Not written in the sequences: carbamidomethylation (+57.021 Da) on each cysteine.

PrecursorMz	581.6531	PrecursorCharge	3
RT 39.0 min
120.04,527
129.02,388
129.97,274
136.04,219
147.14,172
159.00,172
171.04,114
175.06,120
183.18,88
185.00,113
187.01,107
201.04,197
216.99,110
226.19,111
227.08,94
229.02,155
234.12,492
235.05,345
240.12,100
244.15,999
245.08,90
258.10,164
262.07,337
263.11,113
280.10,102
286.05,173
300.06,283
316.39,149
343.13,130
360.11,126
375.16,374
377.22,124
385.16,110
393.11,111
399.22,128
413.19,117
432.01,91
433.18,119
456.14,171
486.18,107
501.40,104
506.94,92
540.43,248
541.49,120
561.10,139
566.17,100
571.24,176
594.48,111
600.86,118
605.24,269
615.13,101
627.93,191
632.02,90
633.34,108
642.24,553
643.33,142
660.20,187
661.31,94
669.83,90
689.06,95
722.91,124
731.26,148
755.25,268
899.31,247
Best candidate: NFIWVAEQLADIVPK
Estimated confidence: secure
Other possibilities: -
Backbone bonds with an ion: 12 of 14; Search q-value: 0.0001; Protein match: Bifunctional phosphoribosylaminoimidazole carboxylase/phosphoribosylaminoimidazole succinocarboxamide synthetase (Paics, Q9I7S8); Residues: 252-266; Measured neutral mass: 1741.937 Da
Identified fragments:
m/z 120.04: imm. F
m/z 129.02: y1-H2O
m/z 147.14: y1
m/z 159.00: imm. W
m/z 234.12: a2
m/z 244.15: y2
m/z 262.07: b2
m/z 343.13: y3
m/z 375.16: b3
m/z 456.14: y4
m/z 506.94: y9(2+)
m/z 561.10: b4
m/z 571.24: y5
m/z 642.24: y6
m/z 643.33: y6+i
m/z 660.20: b5
m/z 661.31: b5+i
m/z 731.26: b6
m/z 755.25: y7

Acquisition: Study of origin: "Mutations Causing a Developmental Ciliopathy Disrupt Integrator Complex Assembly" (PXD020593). The study covers Drosophila melanogaster and Homo sapiens. Sample details: strain: S2. The digesting enzyme was trypsin. The spectra were recorded on Orbitrap Fusion. Fragment m/z values are accurate only to about 0.5.